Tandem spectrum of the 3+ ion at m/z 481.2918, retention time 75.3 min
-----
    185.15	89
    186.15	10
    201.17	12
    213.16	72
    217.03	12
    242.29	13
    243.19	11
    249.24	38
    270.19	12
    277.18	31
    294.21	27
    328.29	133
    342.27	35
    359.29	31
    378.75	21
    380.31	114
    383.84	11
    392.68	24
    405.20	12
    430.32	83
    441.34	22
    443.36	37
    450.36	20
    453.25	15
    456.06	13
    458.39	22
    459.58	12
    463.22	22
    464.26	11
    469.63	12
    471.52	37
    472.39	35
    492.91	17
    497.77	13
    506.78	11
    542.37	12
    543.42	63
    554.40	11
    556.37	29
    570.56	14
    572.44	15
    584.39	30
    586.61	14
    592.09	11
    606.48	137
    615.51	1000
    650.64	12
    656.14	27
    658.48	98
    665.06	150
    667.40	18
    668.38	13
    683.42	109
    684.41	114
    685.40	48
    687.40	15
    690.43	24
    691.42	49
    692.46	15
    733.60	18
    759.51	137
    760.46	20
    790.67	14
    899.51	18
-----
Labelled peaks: y3+ +VLK = 359.29, y4+ +A = 430.32, y5+ +I = 543.42, y6+ +D = 658.48, y7+ +T = 759.51, y12++ = 615.51, y13++ +V = 665.06, b2+ +LV = 213.16, b6+ = 584.39, b7+ +V = 683.42, b8++ +T = 392.68, b9++ +D = 450.36, y12-H2O++ = 606.48, b9-H2O++ = 441.34, a2+ = 185.15, a6+ = 556.37, y7++ or b4-H2O+ = 380.31, y7+ 13C = 760.46
ID: LVGKDAVTDIAVLK
Assignment confidence: firm
Modifications: none; Theoretical neutral mass: 1440.8552 Da; Explained intensity: 67%; Cleavages seen: 8 of 13; From protein: Serine protease HtrA-like (NWMN_1621, A0A0H3K902); Position in protein: 166-179; Observed mass: 1440.854 Da; Order taken from the database: G3-A6, V12-K14

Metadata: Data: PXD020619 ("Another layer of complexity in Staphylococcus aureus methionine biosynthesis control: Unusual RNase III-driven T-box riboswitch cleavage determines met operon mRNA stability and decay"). The sample comes from Staphylococcus aureus subsp. aureus str. Newman. Conditions of this sample: strain: Newman; material: cells; medium: chemically defined medium without methionine; treatment: methionine addition after methionine deprivation; dose: 10 mM methionine; time: 240 min after methionine addition; method: Orbitrap Elite, label-free. Protease: trypsin. The technique used to fragment the peptides was CID. Low-resolution MS/MS; allow 0.5 m/z on fragment masses.